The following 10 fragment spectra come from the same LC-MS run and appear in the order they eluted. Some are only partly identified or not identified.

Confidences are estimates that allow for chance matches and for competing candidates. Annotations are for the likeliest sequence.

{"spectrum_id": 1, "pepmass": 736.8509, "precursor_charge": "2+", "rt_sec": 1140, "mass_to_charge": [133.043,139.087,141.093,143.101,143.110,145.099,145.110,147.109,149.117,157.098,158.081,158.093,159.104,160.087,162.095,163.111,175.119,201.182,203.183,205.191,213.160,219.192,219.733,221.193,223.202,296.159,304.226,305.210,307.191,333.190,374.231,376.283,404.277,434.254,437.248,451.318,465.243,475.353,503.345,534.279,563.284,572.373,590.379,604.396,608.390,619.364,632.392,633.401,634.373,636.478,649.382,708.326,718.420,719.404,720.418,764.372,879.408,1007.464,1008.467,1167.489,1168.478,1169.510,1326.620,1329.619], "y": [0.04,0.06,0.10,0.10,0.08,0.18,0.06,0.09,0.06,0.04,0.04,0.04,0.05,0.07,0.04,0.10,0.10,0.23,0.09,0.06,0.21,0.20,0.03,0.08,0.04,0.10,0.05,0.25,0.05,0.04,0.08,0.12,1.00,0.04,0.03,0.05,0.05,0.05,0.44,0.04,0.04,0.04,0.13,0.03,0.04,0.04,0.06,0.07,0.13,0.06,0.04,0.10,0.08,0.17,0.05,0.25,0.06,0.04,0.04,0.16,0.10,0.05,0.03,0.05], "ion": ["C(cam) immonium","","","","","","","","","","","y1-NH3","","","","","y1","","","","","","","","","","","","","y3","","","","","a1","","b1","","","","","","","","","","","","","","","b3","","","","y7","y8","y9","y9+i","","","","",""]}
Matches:
  (itraq8)-C(cam)QDGTC(cam)LSAR at M+1: favoured, 75%
  something else: outside chance, 25%

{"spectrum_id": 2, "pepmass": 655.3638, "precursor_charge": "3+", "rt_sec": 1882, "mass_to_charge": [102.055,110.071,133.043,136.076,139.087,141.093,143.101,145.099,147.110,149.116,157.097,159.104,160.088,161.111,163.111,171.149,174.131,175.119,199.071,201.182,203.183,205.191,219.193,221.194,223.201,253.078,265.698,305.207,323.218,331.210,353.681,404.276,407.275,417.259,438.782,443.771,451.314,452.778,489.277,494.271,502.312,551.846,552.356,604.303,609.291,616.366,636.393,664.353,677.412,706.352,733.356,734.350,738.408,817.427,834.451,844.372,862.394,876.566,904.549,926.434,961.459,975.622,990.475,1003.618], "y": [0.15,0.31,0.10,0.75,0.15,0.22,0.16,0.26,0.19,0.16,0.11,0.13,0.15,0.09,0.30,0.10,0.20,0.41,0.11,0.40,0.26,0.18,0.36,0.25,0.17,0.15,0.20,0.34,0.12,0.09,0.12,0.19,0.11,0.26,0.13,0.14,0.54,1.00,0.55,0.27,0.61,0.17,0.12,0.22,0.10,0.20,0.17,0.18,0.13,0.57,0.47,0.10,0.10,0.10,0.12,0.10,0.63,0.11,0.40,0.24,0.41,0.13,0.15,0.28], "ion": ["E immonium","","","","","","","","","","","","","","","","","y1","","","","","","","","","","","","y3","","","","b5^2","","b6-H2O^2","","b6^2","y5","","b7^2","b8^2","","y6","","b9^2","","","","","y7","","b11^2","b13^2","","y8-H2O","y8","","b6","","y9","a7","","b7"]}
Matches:
  (itraq8)-RLSATAVVEEDGTGVR: secure, 99%
Theoretical neutral mass: 1963.0641 Da | Cleavages seen: 9 of 15 | Specificity: one end was not made by the enzyme | Residues whose order the peaks leave open: R1-T5, G12-T13, G14-V15

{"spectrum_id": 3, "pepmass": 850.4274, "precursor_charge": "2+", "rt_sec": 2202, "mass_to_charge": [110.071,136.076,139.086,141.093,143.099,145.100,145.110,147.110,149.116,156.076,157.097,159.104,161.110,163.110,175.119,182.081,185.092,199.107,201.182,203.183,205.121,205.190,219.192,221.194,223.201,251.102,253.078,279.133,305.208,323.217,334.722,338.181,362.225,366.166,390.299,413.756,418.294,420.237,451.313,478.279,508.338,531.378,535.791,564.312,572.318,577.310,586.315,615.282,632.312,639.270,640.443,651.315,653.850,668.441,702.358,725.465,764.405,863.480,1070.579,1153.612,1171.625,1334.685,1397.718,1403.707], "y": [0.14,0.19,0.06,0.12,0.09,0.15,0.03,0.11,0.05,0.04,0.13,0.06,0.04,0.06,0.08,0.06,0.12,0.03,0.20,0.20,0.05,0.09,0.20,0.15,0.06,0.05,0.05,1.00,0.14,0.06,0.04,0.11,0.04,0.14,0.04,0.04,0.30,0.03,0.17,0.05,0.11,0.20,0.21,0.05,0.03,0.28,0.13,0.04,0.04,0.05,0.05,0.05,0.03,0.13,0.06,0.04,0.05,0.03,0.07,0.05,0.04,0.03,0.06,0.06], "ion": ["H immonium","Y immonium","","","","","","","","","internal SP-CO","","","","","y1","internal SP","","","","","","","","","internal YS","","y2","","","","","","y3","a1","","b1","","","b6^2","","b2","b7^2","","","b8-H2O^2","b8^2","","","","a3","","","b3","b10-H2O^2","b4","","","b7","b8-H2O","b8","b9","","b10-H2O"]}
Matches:
  (itraq8)-IIHGTEDTYSPY: secure, 99%
Theoretical neutral mass: 1698.8408 Da | Cleavages seen: 10 of 11 | Specificity: one end was not made by the enzyme | Residues whose order the peaks leave open: T5-E6

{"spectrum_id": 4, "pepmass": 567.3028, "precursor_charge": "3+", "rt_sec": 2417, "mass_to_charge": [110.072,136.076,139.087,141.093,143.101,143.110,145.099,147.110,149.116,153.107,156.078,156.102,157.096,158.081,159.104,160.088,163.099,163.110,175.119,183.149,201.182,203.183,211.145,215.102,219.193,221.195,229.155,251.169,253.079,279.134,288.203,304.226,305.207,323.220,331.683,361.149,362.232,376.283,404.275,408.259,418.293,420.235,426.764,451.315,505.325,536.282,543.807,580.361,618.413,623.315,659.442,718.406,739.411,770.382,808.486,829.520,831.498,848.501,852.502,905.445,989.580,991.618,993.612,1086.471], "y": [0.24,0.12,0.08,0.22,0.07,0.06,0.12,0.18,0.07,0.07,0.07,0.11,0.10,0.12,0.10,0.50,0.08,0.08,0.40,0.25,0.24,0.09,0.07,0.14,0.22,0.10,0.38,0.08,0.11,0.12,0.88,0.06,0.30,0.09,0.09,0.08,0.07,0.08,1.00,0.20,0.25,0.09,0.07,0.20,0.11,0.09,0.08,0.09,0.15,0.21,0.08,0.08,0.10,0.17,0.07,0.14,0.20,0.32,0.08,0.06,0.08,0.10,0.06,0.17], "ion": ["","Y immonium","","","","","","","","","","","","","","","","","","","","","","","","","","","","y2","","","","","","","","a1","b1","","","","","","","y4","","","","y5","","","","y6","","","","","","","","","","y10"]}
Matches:
  (itraq8)-VPIGGSDFSTRPY: secure, 99%
Theoretical neutral mass: 1698.8884 Da | Cleavages seen: 6 of 12 | Specificity: one end was not made by the enzyme | Residues whose order the peaks leave open: P2-I3, G4-D7, T10-R11, P12-Y13

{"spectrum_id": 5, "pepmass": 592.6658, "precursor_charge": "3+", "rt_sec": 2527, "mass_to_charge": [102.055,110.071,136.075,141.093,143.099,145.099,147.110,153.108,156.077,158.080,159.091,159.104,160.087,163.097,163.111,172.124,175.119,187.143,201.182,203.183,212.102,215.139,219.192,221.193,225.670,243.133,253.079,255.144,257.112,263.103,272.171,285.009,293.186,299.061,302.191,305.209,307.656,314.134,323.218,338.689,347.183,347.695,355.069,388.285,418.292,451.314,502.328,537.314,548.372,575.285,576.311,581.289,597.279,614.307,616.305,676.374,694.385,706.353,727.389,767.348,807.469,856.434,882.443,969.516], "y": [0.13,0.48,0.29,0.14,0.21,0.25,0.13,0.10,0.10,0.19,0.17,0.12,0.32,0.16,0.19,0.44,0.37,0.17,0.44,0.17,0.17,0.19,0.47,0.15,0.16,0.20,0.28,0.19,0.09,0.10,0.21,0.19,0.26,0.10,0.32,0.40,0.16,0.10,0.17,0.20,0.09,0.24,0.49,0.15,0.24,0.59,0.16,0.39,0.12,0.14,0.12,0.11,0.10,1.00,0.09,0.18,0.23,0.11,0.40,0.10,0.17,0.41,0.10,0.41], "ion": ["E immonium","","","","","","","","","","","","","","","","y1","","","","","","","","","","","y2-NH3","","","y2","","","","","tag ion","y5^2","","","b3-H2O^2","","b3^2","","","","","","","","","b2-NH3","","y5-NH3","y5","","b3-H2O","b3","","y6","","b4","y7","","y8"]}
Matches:
  K(itraq8)C(cam)TILELPNMPR: uncertain, 55%
  (itraq8)-KC(cam)TILELPNMPR: uncertain, 40%
Same sequence; the site is what is uncertain.

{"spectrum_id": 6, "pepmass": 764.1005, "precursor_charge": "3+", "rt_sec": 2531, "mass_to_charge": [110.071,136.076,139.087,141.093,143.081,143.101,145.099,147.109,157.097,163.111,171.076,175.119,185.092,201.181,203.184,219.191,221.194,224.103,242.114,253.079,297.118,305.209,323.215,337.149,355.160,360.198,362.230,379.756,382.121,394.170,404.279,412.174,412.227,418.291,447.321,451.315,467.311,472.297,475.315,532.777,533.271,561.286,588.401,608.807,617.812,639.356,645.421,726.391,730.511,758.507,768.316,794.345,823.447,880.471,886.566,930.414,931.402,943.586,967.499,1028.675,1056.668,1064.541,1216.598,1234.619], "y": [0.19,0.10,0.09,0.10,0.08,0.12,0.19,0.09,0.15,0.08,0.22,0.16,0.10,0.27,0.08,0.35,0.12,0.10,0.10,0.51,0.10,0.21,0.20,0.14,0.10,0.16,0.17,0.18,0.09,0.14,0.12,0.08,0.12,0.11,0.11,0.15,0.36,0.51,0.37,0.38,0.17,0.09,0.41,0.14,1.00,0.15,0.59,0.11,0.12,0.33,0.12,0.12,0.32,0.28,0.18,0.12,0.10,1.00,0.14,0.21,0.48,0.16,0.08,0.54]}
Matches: no reliable match

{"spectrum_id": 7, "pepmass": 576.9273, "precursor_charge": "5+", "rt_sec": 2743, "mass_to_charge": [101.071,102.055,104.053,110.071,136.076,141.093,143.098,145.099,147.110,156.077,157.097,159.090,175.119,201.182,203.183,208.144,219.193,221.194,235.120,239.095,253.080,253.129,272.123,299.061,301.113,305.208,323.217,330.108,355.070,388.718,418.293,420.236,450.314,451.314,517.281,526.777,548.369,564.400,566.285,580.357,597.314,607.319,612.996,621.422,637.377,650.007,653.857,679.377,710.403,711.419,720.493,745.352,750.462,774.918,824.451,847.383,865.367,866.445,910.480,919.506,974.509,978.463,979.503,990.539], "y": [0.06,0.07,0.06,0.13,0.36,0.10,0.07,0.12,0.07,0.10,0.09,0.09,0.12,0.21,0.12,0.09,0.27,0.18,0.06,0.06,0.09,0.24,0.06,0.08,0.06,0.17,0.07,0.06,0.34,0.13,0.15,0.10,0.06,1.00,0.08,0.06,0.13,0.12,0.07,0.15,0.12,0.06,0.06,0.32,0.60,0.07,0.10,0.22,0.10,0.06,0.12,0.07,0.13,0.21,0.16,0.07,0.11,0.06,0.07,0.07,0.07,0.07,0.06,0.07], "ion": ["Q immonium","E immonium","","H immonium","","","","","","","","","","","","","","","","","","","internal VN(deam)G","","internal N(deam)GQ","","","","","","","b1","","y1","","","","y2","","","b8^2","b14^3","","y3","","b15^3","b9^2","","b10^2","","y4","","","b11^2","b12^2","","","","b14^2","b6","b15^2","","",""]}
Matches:
  (itraq8)-N(deam)GLLTDHHLLEVN(deam)GQNVVGLK(itraq8): probable, 95%
Theoretical neutral mass: 2879.5966 Da | Cleavages seen: 13 of 20 | Residues whose order the peaks leave open: G2-D6, N13-G14, N16-V17

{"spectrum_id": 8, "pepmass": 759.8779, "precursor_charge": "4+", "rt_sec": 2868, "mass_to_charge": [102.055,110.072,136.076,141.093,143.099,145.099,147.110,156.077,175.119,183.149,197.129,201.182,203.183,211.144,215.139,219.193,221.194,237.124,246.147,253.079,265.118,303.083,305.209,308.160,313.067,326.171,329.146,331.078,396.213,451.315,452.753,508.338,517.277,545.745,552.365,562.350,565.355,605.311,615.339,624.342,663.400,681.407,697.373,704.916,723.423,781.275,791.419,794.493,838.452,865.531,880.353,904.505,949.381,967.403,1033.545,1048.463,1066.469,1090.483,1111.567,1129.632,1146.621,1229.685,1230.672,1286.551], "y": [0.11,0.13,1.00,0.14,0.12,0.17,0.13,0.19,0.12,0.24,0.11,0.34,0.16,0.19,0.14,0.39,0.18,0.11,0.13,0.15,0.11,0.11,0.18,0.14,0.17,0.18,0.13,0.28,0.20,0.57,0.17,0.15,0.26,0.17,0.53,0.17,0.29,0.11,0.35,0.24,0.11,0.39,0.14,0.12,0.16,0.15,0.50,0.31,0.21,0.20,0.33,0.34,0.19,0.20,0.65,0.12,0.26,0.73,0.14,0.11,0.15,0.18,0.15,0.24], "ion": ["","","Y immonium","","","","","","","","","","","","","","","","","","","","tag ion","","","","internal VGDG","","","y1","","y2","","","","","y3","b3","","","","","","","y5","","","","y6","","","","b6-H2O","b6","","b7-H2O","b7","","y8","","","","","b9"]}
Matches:
  (itraq8)-NADC(cam)DSVYGIVGDGVVC(cam)IDGTGGK(itraq8): probable, 90%
Theoretical neutral mass: 3035.4790 Da | Cleavages seen: 10 of 23 | Specificity: one end was not made by the enzyme | Residues whose order the peaks leave open: N1-D3, C4-S6, Y8-G9, I10-V16, C17-I18, G20-T21

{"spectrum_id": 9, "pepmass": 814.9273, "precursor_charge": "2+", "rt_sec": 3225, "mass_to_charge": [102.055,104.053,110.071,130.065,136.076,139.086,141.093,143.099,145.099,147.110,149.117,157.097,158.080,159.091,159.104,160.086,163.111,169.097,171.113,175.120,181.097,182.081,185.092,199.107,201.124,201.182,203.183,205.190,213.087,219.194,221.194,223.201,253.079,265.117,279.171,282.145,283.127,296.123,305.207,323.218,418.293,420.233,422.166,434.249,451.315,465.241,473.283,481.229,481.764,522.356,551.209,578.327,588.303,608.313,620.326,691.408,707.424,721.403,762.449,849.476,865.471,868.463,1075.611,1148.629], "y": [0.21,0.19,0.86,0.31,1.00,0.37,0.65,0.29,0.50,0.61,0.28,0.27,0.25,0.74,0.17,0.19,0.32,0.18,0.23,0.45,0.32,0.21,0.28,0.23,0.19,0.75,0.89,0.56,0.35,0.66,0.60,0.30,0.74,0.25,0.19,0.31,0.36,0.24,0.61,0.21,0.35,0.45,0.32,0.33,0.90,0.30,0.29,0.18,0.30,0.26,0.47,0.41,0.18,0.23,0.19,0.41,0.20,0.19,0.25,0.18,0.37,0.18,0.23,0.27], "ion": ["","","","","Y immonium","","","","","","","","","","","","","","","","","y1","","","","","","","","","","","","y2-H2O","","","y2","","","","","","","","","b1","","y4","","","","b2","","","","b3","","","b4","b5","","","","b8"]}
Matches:
  (itraq8)-C(cam)IIASLADPTTY: probable, 90%
Theoretical neutral mass: 1627.8434 Da | Cleavages seen: 8 of 11 | Specificity: one end was not made by the enzyme | Residues whose order the peaks leave open: L6-D8, P9-T10

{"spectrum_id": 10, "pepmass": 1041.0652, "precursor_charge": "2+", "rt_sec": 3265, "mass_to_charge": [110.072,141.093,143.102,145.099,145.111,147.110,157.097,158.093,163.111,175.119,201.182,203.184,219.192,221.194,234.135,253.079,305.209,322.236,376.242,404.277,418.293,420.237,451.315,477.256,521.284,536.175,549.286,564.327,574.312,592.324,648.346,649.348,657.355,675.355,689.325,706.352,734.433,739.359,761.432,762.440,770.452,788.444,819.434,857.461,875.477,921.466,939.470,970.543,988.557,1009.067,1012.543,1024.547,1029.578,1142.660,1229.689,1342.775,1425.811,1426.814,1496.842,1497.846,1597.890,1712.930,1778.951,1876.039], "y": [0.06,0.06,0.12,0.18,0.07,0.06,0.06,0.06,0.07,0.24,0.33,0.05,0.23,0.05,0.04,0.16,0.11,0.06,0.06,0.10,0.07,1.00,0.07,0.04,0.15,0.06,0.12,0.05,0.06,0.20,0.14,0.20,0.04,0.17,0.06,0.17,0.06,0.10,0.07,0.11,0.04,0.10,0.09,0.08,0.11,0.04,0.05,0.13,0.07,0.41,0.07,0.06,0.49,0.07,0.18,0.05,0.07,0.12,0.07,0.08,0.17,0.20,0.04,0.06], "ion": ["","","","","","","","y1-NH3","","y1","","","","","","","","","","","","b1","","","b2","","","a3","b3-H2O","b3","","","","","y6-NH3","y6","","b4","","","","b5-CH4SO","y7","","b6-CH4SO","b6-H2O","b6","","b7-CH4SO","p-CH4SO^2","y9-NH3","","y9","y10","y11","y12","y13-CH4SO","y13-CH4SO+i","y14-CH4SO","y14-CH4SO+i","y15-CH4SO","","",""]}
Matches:
  (itraq8)-N(deam)TAM(ox)ISIPLLGPTFER: secure, 99%
Theoretical neutral mass: 2080.1181 Da | Cleavages seen: 10 of 15 | Residues whose order the peaks leave open: P8-L9, G11-E15

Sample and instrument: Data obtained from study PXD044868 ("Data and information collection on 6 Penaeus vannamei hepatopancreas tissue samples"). Sampled organism(s): Penaeus vannamei. Experimental condition: material: hepatopancreas; treatment: white spot syndrome virus infection; time: 12 h post infection. The proteins had been digested by trypsin. What were the spectra measured on? Q Exactive HF.